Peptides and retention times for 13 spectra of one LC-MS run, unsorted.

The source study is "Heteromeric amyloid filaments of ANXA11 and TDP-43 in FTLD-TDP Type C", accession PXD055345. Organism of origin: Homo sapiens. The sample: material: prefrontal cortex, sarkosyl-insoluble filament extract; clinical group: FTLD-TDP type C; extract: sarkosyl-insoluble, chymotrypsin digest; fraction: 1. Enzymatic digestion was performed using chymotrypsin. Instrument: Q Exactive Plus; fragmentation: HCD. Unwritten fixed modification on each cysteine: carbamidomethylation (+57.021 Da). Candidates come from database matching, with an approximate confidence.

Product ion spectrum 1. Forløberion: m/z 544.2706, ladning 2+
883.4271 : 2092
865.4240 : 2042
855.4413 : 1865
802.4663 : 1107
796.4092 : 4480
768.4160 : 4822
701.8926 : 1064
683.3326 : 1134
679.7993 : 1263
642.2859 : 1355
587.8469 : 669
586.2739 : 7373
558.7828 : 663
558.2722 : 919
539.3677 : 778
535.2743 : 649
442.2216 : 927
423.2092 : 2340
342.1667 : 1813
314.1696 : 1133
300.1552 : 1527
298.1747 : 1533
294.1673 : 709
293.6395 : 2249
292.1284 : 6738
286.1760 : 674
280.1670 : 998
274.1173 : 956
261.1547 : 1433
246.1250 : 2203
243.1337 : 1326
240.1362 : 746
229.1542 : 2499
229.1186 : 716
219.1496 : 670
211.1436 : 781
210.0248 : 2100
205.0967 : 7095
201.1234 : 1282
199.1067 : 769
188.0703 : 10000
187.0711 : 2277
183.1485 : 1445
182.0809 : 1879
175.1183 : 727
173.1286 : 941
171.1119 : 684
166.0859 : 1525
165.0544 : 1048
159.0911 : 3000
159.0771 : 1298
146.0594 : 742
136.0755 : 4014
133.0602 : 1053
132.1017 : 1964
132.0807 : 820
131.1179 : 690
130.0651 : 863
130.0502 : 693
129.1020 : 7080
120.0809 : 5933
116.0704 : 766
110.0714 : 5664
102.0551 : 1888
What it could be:
- RHEYPLSW (confidence 0.99)
Peak labels:
586.2739 b(4)
205.0967 y(1)
292.1284 y(2)
110.0714 imm. H
768.4160 a(6)
796.4092 b(6)
136.0755 imm. Y
159.0911 imm. W
423.2092 b(3)
293.6395 b(4)++
865.4240 b(7)-H2O
102.0551 imm. E
342.1667 b(5)++
298.1747 int PLS
183.1485 int PL-CO
201.1234 int LS
683.3326 b(5)
280.1670 int PLS-H2O
274.1173 y(2)-H2O
173.1286 int LS-CO
442.2216 b(7)++
211.1436 int PL
294.1673 b(2)
Elution time: 64.1 minutes

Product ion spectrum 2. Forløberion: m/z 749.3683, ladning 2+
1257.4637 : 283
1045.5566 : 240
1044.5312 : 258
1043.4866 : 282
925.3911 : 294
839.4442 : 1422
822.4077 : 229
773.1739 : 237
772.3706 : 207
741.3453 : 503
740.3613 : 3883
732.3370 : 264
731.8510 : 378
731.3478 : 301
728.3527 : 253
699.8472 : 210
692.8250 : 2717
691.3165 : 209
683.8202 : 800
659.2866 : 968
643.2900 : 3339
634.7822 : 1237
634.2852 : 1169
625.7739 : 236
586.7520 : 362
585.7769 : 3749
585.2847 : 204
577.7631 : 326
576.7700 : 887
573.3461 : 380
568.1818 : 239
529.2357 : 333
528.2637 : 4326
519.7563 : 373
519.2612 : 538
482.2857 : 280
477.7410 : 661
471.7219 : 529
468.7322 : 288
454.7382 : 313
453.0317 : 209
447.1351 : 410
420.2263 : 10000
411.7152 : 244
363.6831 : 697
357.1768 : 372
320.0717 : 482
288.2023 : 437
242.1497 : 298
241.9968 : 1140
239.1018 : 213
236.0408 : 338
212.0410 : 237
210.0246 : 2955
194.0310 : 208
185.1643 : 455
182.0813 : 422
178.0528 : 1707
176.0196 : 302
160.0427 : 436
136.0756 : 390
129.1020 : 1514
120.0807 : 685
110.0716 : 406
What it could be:
- VLDDTN[Deamidated]HERERL (confidence 0.99)
Peak labels:
420.2263 y(6)++
528.2637 y(8)++
740.3613 prec-H2O++
585.7769 y(9)++
643.2900 y(10)++
839.4442 y(6)
634.7822 y(10)-NH3++
634.2852 y(10)-H2O++
659.2866 b(6)
576.7700 y(9)-H2O++
683.8202 b(11)++
477.7410 y(7)++
519.2612 y(8)-H2O++
185.1643 a(2)
288.2023 y(2)
447.1351 int DDTN[Deamidated]
110.0716 imm. H
573.3461 y(4)
925.3911 b(8)
468.7322 y(7)-H2O++
411.7152 y(6)-NH3++
691.3165 y(11)-NH3++
Elution time: 28.7 minutes

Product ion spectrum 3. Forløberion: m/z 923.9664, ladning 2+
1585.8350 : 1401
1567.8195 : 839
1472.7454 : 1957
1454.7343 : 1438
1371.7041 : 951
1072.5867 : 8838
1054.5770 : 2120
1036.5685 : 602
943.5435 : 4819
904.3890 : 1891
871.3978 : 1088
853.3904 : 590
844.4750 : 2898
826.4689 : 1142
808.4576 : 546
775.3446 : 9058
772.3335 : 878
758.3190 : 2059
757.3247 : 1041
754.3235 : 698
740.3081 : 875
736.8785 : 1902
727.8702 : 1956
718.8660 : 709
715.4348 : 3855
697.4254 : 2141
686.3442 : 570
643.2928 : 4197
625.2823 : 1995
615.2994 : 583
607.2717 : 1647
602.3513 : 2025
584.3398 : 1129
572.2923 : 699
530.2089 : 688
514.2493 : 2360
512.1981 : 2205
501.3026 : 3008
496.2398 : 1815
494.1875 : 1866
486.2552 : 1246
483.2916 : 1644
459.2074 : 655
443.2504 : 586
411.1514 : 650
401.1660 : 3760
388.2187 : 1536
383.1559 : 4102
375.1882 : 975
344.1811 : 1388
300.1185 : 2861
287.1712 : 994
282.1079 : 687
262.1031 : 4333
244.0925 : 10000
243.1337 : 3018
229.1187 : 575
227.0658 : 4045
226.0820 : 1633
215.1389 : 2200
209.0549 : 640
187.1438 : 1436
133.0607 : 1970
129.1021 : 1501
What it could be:
- TGKTITLEVEPSDTIEN (confidence 0.99)
Peak labels:
244.0925 y(2)-H2O
775.3446 y(7)
1072.5867 b(10)
943.5435 b(9)
262.1031 y(2)
643.2928 int PSDTIE
715.4348 b(7)
401.1660 int PSDT
243.1337 int LE
501.3026 b(5)
844.4750 b(8)
300.1185 int PSD
514.2493 int PSDTI
215.1389 int TI
697.4254 b(7)-H2O
1054.5770 b(10)-H2O
758.3190 y(7)-NH3
602.3513 b(6)
133.0607 y(1)
1472.7454 b(14)
727.8702 b(14)-H2O++
736.8785 b(14)++
904.3890 y(8)
483.2916 b(5)-H2O
388.2187 b(4)
1454.7343 b(14)-H2O
187.1438 int TI-CO
1585.8350 b(15)
344.1811 int TLE
826.4689 b(8)-H2O
584.3398 b(6)-H2O
287.1712 b(3)
375.1882 y(3)
1371.7041 b(13)
1567.8195 b(15)-H2O
282.1079 int PSD-H2O
459.2074 y(4)-NH3
443.2504 int TLEV
229.1187 int EV
Elution time: 73.3 minutes

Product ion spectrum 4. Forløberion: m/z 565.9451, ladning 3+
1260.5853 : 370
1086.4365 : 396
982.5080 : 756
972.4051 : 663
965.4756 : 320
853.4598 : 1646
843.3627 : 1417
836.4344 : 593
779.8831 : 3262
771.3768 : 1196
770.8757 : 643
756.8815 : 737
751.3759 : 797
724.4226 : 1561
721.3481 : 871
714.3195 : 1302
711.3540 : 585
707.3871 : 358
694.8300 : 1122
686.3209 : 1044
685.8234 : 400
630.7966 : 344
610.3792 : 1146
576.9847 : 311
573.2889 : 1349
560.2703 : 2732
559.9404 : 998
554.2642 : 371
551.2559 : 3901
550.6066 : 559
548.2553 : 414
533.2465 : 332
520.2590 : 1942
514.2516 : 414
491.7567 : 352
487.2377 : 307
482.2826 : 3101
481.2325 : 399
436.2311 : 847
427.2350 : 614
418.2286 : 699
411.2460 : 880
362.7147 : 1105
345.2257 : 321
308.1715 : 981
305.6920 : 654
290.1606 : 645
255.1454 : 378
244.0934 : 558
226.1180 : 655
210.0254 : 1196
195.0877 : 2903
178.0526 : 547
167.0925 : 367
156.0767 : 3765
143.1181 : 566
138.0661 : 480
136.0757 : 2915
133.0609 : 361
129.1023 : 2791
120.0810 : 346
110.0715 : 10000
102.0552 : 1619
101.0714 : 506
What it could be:
- HGIQDYEENKARVH (confidence 0.99)
Peak labels:
110.0715 imm. H
551.2559 b(5)
156.0767 y(1)
779.8831 y(13)++
482.2826 y(4)
136.0757 imm. Y
195.0877 b(2)
560.2703 prec-NH3+++
520.2590 y(13)+++
853.4598 y(7)
102.0552 imm. E
724.4226 y(6)
843.3627 b(7)
573.2889 y(9)++
714.3195 b(6)
771.3768 y(13)-NH3++
610.3792 y(5)
694.8300 y(11)++
362.7147 y(6)++
686.3209 y(11)-NH3++
559.9404 prec-H2O+++
308.1715 b(3)
411.2460 y(3)
721.3481 b(12)++
436.2311 b(4)
751.3759 y(12)++
982.5080 y(8)
418.2286 y(7)-H2O++
972.4051 b(8)
305.6920 y(5)++
290.1606 b(3)-H2O
770.8757 b(13)++
427.2350 y(7)++
836.4344 y(7)-NH3
244.0934 int QD
101.0714 imm. Q
138.0661 y(1)-H2O
685.8234 y(11)-H2O++
1086.4365 b(9)
255.1454 y(2)
1260.5853 y(10)
167.0925 a(2)
707.3871 y(6)-NH3
491.7567 y(8)++
630.7966 y(10)++
533.2465 b(5)-H2O
965.4756 y(8)-NH3
Elution time: 24.3 minutes

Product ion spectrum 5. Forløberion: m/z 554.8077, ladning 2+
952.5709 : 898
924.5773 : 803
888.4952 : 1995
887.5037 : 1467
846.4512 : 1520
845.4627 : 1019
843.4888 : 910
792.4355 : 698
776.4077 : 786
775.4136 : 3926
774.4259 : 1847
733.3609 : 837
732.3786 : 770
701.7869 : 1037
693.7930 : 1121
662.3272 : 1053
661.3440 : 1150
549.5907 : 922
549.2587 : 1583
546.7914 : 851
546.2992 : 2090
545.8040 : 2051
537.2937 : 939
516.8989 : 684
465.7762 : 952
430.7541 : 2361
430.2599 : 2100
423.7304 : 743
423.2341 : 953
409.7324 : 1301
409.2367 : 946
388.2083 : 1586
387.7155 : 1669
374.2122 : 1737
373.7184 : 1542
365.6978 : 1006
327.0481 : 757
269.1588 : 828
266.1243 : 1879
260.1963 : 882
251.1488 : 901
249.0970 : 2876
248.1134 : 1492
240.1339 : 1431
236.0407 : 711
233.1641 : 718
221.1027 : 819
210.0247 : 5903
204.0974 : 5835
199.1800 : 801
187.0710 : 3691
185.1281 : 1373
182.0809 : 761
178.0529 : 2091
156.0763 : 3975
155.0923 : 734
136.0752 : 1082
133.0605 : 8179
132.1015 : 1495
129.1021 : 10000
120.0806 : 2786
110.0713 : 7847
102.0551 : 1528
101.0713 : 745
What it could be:
- QHGKVEIIAN (confidence 0.99)
Peak labels:
133.0605 y(1)
110.0713 imm. H
204.0974 y(2)
775.4136 b(7)-NH3
187.0710 y(2)-NH3
249.0970 b(2)-NH3
546.2992 prec-NH3++
545.8040 prec-H2O++
888.4952 b(8)-NH3
266.1243 b(2)
774.4259 b(7)-H2O
387.7155 b(7)-H2O++
388.2083 b(7)-NH3++
102.0551 imm. E
248.1134 b(2)-H2O
887.5037 b(8)-H2O
185.1281 int IA
661.3440 b(6)-H2O
662.3272 b(6)-NH3
843.4888 y(8)
101.0713 a(1)
792.4355 b(7)
Elution time: 25.2 minutes

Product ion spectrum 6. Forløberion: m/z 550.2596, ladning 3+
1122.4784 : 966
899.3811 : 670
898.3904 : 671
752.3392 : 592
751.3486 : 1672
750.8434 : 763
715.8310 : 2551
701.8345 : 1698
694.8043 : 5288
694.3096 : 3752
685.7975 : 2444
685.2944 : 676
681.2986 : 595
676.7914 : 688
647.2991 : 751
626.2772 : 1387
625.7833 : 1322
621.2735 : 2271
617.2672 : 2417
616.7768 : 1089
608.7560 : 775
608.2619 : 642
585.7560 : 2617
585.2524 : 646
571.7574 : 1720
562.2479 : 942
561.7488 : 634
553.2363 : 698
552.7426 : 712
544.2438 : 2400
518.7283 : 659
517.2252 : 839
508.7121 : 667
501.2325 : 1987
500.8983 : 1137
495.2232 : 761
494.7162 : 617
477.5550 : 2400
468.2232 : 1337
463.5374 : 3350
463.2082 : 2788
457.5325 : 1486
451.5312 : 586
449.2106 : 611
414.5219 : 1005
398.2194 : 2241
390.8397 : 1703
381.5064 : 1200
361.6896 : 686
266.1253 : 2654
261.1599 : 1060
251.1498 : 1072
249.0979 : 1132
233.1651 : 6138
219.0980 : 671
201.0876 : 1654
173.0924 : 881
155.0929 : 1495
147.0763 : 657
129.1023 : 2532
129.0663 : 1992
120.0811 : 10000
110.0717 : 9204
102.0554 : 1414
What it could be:
- FLHQSHEEREHAE (confidence 0.90)
Peak labels:
120.0811 imm. F
110.0717 imm. H
233.1651 a(2)
694.8043 y(11)++
463.5374 y(11)+++
266.1253 int HQ
715.8310 b(11)++
685.7975 y(11)-H2O++
617.2672 y(10)-H2O++
544.2438 prec-H2O+++
398.2194 b(3)
501.2325 y(12)+++
751.3486 b(12)++
201.0876 y(2)-H2O
102.0554 imm. E
626.2772 y(10)++
251.1498 int LH
261.1599 b(2)
562.2479 y(9)++
647.2991 b(10)++
553.2363 y(9)-H2O++
219.0980 y(2)
899.3811 y(7)
518.7283 y(8)++
752.3392 y(6)-H2O
Elution time: 12.3 minutes

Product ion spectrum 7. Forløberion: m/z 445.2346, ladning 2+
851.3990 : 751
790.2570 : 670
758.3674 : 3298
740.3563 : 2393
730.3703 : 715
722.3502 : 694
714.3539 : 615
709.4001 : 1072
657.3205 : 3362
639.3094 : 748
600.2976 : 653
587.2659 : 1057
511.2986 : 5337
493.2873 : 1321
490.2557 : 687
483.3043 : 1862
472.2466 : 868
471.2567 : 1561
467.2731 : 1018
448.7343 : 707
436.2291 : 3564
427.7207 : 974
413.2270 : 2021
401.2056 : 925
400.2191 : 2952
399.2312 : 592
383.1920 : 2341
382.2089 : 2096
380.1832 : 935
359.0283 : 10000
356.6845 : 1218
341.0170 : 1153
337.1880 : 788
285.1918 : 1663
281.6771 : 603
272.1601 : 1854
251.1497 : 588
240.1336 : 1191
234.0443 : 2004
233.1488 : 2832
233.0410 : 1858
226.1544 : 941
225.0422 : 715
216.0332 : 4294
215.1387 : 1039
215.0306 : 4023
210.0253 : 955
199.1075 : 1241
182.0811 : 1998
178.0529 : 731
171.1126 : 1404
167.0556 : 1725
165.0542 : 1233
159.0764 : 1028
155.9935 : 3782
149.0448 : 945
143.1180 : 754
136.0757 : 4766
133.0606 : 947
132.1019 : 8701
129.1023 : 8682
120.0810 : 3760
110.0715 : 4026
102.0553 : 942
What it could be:
- KGVDAQ[Deamidated]GTL (confidence 0.99)
Peak labels:
132.1019 y(1)
436.2291 prec-H2O++
657.3205 b(7)
758.3674 b(8)
400.2191 b(4)
233.1488 y(2)
740.3563 b(8)-H2O
383.1920 b(4)-NH3
382.2089 b(4)-H2O
272.1601 y(3)-H2O
285.1918 b(3)
471.2567 b(5)
587.2659 y(6)-H2O
215.1387 y(2)-H2O
401.2056 y(4)-H2O
639.3094 b(7)-H2O
730.3703 a(8)
490.2557 y(5)
600.2976 b(6)
Elution time: 24.4 minutes

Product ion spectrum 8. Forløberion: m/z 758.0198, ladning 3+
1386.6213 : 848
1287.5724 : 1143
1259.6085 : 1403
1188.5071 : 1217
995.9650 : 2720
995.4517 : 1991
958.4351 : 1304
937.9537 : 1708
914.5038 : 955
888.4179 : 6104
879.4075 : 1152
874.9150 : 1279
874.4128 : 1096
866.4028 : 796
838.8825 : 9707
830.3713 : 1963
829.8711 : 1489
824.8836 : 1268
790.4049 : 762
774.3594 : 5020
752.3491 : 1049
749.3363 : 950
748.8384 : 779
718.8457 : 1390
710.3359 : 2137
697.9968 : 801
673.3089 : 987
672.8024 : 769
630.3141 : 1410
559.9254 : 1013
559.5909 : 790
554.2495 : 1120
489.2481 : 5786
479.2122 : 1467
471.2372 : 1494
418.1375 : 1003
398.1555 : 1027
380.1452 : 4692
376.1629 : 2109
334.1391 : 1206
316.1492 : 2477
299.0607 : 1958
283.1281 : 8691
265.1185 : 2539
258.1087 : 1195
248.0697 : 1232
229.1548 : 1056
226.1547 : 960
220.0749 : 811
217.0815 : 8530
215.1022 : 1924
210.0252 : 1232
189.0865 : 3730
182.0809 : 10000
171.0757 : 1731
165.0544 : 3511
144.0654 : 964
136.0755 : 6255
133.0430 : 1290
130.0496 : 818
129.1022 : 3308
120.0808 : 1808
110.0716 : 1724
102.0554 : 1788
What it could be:
- CSKLPKSLSEECQEVVDTY (confidence 0.99)
Peak labels:
182.0809 y(1)
838.8825 b(14)++
283.1281 y(2)
217.0815 int SE
136.0755 imm. Y
888.4179 b(15)++
489.2481 b(4)
774.3594 b(13)++
380.1452 y(3)-H2O
189.0865 int SE-CO
265.1185 y(2)-H2O
316.1492 int VDT
710.3359 b(12)++
376.1629 b(3)
995.4517 b(17)++
830.3713 b(14)-NH3++
215.1022 int VD
102.0554 imm. E
937.9537 b(16)++
471.2372 b(4)-H2O
829.8711 b(14)-H2O++
479.2122 y(4)-H2O
630.3141 b(11)++
1259.6085 b(11)
133.0430 a(1)
248.0697 b(2)
258.1087 int QE
879.4075 b(15)-H2O++
752.3491 prec-NH3+++
398.1555 y(3)
418.1375 int ECQ
226.1547 int PK
914.5038 b(8)
220.0749 a(2)
Elution time: 75.4 minutes

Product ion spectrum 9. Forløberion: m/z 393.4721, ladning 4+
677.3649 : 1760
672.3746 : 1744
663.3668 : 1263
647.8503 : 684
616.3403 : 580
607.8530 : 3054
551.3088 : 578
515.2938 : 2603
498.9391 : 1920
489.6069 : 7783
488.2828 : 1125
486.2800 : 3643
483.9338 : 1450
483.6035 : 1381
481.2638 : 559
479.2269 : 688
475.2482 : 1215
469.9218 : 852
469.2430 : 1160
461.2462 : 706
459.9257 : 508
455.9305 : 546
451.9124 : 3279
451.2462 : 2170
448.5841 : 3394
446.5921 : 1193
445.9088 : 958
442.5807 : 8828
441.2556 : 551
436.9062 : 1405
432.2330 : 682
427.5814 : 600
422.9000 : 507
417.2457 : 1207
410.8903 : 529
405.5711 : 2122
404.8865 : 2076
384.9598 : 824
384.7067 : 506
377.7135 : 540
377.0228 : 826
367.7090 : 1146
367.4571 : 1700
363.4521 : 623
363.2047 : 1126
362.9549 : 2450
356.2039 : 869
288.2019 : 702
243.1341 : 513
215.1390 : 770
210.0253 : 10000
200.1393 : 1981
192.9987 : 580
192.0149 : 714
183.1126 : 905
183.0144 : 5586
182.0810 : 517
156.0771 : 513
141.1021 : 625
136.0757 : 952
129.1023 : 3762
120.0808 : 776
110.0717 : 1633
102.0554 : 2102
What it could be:
- NLEGKKREQAERL (confidence 0.99)
Peak labels:
486.2800 y(12)+++
448.5841 y(11)+++
607.8530 y(10)++
515.2938 y(8)++
451.2462 y(7)++
405.5711 y(10)+++
102.0554 imm. E
200.1393 a(2)
672.3746 y(11)++
663.3668 y(11)-H2O++
417.2457 y(3)
488.2828 y(4)
288.2019 y(2)
616.3403 y(5)
Elution time: 14.3 minutes

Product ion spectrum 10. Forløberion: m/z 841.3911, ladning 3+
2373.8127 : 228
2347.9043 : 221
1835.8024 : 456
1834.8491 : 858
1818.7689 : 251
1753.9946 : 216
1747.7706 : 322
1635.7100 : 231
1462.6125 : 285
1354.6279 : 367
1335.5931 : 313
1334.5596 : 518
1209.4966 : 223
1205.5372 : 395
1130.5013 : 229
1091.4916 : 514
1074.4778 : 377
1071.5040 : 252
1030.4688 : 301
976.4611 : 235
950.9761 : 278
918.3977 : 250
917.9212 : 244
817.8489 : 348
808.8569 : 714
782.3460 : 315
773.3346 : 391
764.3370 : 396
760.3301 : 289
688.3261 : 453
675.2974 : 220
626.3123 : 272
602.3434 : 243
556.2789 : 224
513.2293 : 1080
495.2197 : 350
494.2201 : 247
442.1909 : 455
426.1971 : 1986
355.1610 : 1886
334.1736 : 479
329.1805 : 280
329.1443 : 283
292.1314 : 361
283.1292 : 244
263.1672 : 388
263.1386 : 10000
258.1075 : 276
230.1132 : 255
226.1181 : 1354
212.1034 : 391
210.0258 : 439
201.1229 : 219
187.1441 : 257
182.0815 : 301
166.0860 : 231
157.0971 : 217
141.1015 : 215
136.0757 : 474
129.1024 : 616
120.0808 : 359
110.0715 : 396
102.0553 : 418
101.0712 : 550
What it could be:
- GGLTSSRTTDN[Deamidated]GGEQTALSPQEAPF (confidence 0.98)
Peak labels:
263.1386 y(2)
426.1971 int PQEA
355.1610 int PQE
226.1181 int PQ
1834.8491 b(19)
808.8569 b(17)-H2O++
101.0712 imm. Q
1334.5596 b(14)
1091.4916 b(11)
334.1736 y(3)
442.1909 int SPQE
688.3261 y(6)
102.0553 imm. E
1205.5372 b(13)
212.1034 int QT-H2O
773.3346 b(16)-H2O++
1074.4778 b(11)-NH3
120.0808 imm. F
782.3460 b(16)++
1030.4688 b(21)++
1462.6125 b(15)
329.1443 int QEA
329.1805 b(4)
258.1075 int EQ
230.1132 int QT
917.9212 b(19)++
976.4611 b(10)
166.0860 y(1)
1130.5013 b(23)++
201.1229 int LS
Elution time: 78.7 minutes

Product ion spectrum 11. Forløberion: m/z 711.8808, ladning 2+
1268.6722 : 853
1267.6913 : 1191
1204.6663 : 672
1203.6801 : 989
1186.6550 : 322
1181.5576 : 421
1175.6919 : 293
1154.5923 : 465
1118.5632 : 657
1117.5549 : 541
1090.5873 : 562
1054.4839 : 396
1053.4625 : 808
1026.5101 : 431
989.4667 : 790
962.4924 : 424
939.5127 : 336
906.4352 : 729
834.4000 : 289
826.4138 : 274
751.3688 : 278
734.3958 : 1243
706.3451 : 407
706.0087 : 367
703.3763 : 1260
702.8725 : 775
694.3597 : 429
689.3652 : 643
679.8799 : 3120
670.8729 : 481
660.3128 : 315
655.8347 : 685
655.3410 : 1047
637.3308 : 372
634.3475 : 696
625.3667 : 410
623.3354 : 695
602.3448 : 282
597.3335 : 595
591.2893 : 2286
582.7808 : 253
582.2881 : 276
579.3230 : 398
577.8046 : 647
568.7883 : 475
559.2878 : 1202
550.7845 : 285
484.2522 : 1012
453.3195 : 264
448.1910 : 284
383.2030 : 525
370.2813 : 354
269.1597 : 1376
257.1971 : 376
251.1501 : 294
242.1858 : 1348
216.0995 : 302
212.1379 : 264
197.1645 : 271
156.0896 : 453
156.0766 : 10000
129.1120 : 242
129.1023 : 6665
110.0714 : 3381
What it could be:
- IKKM[Oxidation]GDHLTNLH (confidence 0.99)
Peak labels:
156.0766 y(1)
110.0714 imm. H
679.8799 prec-CH4SO++
591.2893 y(10)++
269.1597 y(2)
242.1858 b(2)
703.3763 prec-NH3++
734.3958 y(6)
559.2878 y(10)-CH4SO++
1267.6913 b(11)
655.3410 y(11)++
484.2522 y(4)
1203.6801 b(11)-CH4SO
1053.4625 y(9)
702.8725 prec-H2O++
906.4352 y(8)
634.3475 b(11)++
623.3354 y(11)-CH4SO++
577.8046 b(10)++
689.3652 b(6)
597.3335 y(5)
383.2030 y(3)
568.7883 b(10)-H2O++
1154.5923 b(10)
1181.5576 y(10)
625.3667 b(6)-CH4SO
579.3230 y(5)-H2O
257.1971 int KK
370.2813 b(3)
939.5127 b(8)
216.0995 int TN
251.1501 y(2)-H2O
582.2881 y(10)-H2O++
826.4138 b(7)
453.3195 b(4)-CH4SO
582.7808 y(10)-NH3++
Elution time: 15.0 minutes

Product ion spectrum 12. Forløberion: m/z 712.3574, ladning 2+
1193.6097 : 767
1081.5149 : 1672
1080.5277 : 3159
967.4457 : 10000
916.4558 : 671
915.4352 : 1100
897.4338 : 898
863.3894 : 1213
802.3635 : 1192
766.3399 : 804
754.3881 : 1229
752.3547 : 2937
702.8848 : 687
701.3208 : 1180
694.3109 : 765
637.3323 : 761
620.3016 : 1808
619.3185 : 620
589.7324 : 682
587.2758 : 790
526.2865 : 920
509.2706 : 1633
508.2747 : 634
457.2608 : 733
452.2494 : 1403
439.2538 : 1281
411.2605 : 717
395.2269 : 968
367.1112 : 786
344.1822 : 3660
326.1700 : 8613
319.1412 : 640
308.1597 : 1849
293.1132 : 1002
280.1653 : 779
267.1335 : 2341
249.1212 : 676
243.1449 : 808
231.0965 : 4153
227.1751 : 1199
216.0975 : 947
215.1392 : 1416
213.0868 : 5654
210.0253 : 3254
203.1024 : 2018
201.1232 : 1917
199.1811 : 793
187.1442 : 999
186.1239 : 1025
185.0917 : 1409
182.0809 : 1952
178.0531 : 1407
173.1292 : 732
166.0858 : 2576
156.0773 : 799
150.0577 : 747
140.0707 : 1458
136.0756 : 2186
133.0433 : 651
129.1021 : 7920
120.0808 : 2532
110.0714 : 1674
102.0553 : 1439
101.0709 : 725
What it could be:
- ETLLSQN[Deamidated]QGGKTF (confidence 0.99)
Peak labels:
967.4457 y(9)
326.1700 b(3)-H2O
213.0868 b(2)-H2O
231.0965 b(2)
344.1822 b(3)
1080.5277 y(10)
752.3547 y(7)
166.0858 y(1)
120.0808 imm. F
267.1335 y(2)
203.1024 a(2)
201.1232 int LS
620.3016 y(6)-NH3
509.2706 y(5)
102.0553 a(1)
215.1392 int TL
452.2494 y(4)
439.2538 b(4)-H2O
863.3894 y(8)-NH3
227.1751 int LL
915.4352 b(8)
186.1239 int GK
187.1442 int TL-CO
395.2269 y(3)
216.0975 int SQ
526.2865 b(5)-H2O
897.4338 b(8)-H2O
243.1449 int GGK
199.1811 int LL-CO
1193.6097 y(11)
637.3323 y(6)
457.2608 b(4)
173.1292 int LS-CO
101.0709 imm. Q
249.1212 y(2)-H2O
619.3185 y(6)-H2O
Elution time: 62.1 minutes

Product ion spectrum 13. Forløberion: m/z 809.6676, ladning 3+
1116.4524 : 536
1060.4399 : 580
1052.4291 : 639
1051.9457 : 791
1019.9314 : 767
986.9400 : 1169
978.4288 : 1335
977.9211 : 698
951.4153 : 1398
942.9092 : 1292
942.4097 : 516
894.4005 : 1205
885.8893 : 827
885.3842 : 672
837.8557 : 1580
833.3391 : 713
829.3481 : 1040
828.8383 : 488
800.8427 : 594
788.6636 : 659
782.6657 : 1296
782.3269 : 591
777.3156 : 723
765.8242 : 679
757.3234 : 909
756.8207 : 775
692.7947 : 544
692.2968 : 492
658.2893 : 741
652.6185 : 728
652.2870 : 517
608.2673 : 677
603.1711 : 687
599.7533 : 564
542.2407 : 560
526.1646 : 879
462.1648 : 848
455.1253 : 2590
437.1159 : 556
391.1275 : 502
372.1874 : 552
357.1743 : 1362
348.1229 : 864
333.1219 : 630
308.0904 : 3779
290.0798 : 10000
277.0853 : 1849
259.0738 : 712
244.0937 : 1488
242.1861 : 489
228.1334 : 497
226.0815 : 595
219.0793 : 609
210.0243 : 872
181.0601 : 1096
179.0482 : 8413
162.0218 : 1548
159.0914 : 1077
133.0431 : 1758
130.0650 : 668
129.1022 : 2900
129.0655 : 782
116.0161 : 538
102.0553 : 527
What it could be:
- QDIKKPDCDDWESGLNAM[Oxidation]EC (confidence 0.99)
Peak labels:
290.0798 y(2)-H2O
179.0482 y(1)
308.0904 y(2)
455.1253 y(3)
277.0853 int M[Oxidation]E
133.0431 imm. C(cam)
837.8557 b(14)++
244.0937 b(2)
951.4153 b(16)++
357.1743 b(3)
978.4288 b(17)-NH3++
942.9092 b(16)-NH3++
894.4005 b(15)++
986.9400 b(17)++
159.0914 imm. W
829.3481 b(14)-NH3++
757.3234 b(12)-NH3++
526.1646 y(4)
348.1229 int AM[Oxidation]E
462.1648 y(4)-CH4SO
885.8893 b(15)-NH3++
1051.9457 b(18)-NH3++
756.8207 b(12)-H2O++
833.3391 y(8)-CH4SO
259.0738 int M[Oxidation]E-H2O
977.9211 b(17)-H2O++
603.1711 int PDCDD
765.8242 b(12)++
608.2673 b(10)++
885.3842 b(15)-H2O++
333.1219 int NAM[Oxidation]
219.0793 int AM[Oxidation]
226.0815 b(2)-H2O
800.8427 b(13)-NH3++
1060.4399 b(18)++
599.7533 b(10)-NH3++
542.2407 b(9)-NH3++
437.1159 y(3)-H2O
372.1874 int SGLN
692.7947 b(11)-NH3++
1116.4524 b(19)-NH3++
102.0553 imm. E
942.4097 b(16)-H2O++
391.1275 y(3)-CH4SO
228.1334 int LN
692.2968 b(11)-H2O++
242.1861 int IK
828.8383 b(14)-H2O++
Elution time: 61.0 minutes